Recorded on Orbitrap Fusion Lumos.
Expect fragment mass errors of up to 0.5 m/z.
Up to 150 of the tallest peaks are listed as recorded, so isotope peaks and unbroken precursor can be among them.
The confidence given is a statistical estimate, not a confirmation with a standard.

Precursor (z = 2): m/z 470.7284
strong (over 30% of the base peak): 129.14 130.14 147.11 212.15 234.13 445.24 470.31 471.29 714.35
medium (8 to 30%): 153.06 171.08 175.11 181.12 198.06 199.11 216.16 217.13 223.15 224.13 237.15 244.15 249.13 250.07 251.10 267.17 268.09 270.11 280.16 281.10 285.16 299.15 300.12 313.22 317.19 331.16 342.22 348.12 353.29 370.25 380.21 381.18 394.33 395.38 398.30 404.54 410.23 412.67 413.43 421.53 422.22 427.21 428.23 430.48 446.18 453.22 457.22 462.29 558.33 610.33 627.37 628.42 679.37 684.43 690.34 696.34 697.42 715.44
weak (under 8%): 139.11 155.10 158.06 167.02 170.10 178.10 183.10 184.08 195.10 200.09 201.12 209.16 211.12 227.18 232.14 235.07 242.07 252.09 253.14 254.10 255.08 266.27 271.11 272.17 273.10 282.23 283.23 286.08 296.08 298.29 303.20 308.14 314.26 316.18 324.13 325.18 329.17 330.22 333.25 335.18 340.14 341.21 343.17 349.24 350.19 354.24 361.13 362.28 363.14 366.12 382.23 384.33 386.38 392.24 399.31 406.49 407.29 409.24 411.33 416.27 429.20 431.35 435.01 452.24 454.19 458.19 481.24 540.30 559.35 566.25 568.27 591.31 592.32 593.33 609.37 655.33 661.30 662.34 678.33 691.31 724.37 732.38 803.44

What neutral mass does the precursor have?
First m/z − 1.00728, then × 2: 939.442 Da.

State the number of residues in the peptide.
8 residues.

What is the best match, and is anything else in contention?
KSS(+79.97)LPNSK, probability 0.90; or KDLAGAAS(+79.97)K, probability 0.05

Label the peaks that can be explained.
| m/z | ion |
|---|---|
| 129.14 | y1-18 |
| 445.24 | y4 |
| 714.35 | y7-98 |
| 234.13 | y2 |
| 147.11 | y1 |
| 216.16 | b2 |
| 223.15 | y4^2 |
| 198.06 | b2-18 |
| 627.37 | y6-98 |
| 428.23 | y4-17 |
| 558.33 | y5 |
| 446.18 | y4 13C |
| 696.34 | b7-98 |
| 715.44 | y7-98 13C |
| 348.12 | y3 |
| 427.21 | y4-18 |
| 628.42 | y6-98 13C |
| 331.16 | y3-17 |
| 285.16 | b3-98 |
| 330.22 | y3-18 |
| 559.35 | y5 13C |
| 429.20 | y4-17 13C |
| 609.37 | b6-98 |
| 540.30 | y5-18 |
| 366.12 | b3-17 |